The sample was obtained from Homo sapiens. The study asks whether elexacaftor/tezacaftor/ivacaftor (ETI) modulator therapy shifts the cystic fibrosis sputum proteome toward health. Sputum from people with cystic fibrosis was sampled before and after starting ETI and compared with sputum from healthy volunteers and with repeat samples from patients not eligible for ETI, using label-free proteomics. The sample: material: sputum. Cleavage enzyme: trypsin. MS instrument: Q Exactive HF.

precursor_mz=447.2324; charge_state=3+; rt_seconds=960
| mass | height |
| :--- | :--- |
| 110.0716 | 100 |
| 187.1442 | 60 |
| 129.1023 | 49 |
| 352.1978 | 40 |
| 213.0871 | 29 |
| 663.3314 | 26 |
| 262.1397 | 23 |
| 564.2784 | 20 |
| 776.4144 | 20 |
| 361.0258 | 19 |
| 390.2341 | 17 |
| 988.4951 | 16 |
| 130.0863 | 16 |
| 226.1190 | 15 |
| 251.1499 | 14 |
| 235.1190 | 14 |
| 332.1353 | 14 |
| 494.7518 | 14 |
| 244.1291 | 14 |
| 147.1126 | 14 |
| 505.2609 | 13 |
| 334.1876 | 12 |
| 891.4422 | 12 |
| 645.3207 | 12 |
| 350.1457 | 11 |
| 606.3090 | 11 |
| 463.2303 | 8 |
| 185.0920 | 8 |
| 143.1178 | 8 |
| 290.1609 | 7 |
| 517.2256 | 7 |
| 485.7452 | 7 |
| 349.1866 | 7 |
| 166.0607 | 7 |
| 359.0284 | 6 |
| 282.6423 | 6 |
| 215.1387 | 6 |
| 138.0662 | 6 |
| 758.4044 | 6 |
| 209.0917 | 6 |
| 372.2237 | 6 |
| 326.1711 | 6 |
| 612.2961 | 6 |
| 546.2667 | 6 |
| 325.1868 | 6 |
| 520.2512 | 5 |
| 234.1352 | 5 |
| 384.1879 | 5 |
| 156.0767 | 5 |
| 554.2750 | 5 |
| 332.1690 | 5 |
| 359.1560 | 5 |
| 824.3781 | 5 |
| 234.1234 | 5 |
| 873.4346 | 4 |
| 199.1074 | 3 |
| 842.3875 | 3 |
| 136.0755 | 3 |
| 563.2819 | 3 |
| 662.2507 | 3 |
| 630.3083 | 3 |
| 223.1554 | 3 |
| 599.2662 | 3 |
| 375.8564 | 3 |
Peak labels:
147.1126 → y1+
262.1397 → y2+
390.2341 → y3+
505.2609 → y4+
606.3090 → y5+
663.3314 → y6+
332.1690 → y6++
776.4144 → y7+
891.4422 → y8+
988.4951 → y9+
494.7518 → y9++
563.2819 → y10++
375.8564 → y10+++
215.1387 → b2+
352.1978 → b3+
564.2784 → b5+
282.6423 → b5++
129.1023 → y1-H2O+
130.0863 → y1-NH3+
244.1291 → y2-H2O+
372.2237 → y3-H2O+
645.3207 → y6-H2O+
758.4044 → y7-H2O+
873.4346 → y8-H2O+
485.7452 → y9-H2O++
554.2750 → y10-H2O++
334.1876 → b3-H2O+
546.2667 → b5-H2O+
187.1442 → a2+
185.0920 → PD-CO internal
213.0871 → PD internal
223.1554 → LH-CO internal
235.1190 → HP internal
251.1499 → LH internal
326.1711 → PDL internal
350.1457 → HPD internal
359.1560 → DKD internal
463.2303 → LHPD internal
599.2662 → PDLGTD internal
110.0716 → imm. H
Potential peptides: {"TLHPDLGTDKDK": "secure, 99%"}
Elemental formula: C57H94N16O21
Calculated monoisotopic mass: 1338.6779 Da
Error: -1.9 ppm
Share of listed intensity explained: 80%
Cleavages seen: 10 of 11
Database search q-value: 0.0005
Source protein: L-lactate dehydrogenase A chain (LDHA, P00338)
Measured neutral mass: 1338.675 Da
Order not fixed by the main ion series: T1-L2